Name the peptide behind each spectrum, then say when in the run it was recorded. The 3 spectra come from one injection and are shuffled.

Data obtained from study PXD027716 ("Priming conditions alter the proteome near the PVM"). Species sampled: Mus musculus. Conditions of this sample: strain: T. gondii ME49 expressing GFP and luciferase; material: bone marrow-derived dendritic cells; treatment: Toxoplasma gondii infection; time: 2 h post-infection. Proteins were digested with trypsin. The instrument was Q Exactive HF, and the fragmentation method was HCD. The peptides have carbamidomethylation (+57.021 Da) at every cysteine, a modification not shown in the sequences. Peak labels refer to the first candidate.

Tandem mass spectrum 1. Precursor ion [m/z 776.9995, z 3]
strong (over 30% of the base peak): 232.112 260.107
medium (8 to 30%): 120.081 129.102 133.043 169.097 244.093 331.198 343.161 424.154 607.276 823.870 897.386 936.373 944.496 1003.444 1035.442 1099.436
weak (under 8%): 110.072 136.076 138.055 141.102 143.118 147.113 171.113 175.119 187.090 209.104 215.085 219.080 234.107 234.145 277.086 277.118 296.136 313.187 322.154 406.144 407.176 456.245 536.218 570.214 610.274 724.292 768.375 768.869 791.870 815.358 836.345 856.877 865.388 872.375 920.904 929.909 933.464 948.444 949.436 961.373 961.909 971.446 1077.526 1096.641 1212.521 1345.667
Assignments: y1 +K 147.113; y2 +S 234.145; y3 +P 331.198; y5 +M(ox)E 607.276; y7 +ND 836.345; y8 +L 949.436; y9 +K 1077.526; y14 2+ 823.870; y15 2+ +M(ox) 897.386; y16 2+ +E 961.909; y17 2+ +F 1035.442; b2 +CV 260.107; b3 +F 407.176; b4 +E 536.218; y1-H2O 129.102; y3-H2O 313.187; y14-CH4SO 2+ 791.870; y14-NH3 2+ 815.358; y15-CH4SO 2+ 865.388; y16-CH4SO 2+ 929.909; y17-CH4SO 2+ 1003.444; a1 133.043; a2 232.112; internal-NE 244.093; internal-EM(ox) 277.086; internal-FE 277.118; internal-LND 343.161; internal-FEM(ox)-H2O 406.144; internal-FEM(ox) 424.154; internal-PNEND 570.214; imm. F 120.081
Candidate sequences: {"CVFEM(ox)PNENDKLNDM(ox)EPSK": "99%"}
RT (min): 36.1

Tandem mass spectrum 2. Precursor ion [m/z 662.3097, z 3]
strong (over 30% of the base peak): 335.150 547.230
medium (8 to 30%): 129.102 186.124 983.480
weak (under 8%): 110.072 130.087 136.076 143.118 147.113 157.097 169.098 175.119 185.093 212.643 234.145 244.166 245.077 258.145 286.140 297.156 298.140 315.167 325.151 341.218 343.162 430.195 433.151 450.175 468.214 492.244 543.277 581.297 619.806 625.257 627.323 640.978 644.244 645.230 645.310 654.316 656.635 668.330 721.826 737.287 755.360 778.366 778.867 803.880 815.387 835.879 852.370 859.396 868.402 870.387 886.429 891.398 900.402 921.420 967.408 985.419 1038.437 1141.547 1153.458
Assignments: y1 +K 147.113; y2 +S 234.145; y4 +SM(ox) 468.214; y5 +L 581.297; y6 +S 668.330; y7 +S 755.360; y8 +D 870.387; y9 +D 985.419; y13 2+ 721.826; y14 2+ +I 778.366; y15 2+ +D 835.879; y16 2+ +E 900.402; b2 +GK 186.124; b3 +E 315.167; b4 +D 430.195; b5 +I 543.277; y1-H2O 129.102; y1-NH3 130.087; y8-H2O 852.370; y9-CH4SO 921.420; y9-H2O 967.408; y15-CH4SO 2+ 803.880; y16-CH4SO 2+ 868.402; y16-H2O 2+ 891.398; b2-NH3 169.098; b3-H2O 297.156; b3-NH3 298.140; b9-NH3 983.480; b9-NH3 2+ 492.244; parent-CH4SO 3+ 640.978; parent-NH3 3+ 656.635; y14 2+ iso1 778.867
Candidate sequences: {"GKEDISQNKDDSSLSM(ox)SK": "99%"}
RT (min): 18.5

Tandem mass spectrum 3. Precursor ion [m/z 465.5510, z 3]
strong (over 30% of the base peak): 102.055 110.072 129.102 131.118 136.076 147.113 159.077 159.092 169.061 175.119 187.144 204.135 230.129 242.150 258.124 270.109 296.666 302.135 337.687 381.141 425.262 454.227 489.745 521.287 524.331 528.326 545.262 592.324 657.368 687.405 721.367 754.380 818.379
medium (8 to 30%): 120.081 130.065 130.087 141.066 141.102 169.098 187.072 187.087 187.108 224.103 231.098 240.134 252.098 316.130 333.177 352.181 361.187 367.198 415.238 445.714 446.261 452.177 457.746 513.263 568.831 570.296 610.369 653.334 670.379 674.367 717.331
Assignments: y1 +R 175.119; y4 +AM(ox)K 521.287; y5 +A 592.324; y5 2+ 296.666; y6 +E 721.367; y6 2+ 361.187; y7 2+ +W 454.227; y8 2+ +A 489.745; b2 +EG 187.072; y5-CH4SO 528.326; y6-CH4SO 657.368; y6-H2O 2+ 352.181; y7-NH3 2+ 445.714; y8-CH4SO 2+ 457.746; y9-H2O 2+ 545.262; b2-H2O 169.061; b3-H2O 270.109; a1 102.055; a2 159.077; internal-TEA 302.135; imm. W 159.092
Candidate sequences: {"EGTEAWEAAM(ox)KR": "99%"}
RT (min): 26.2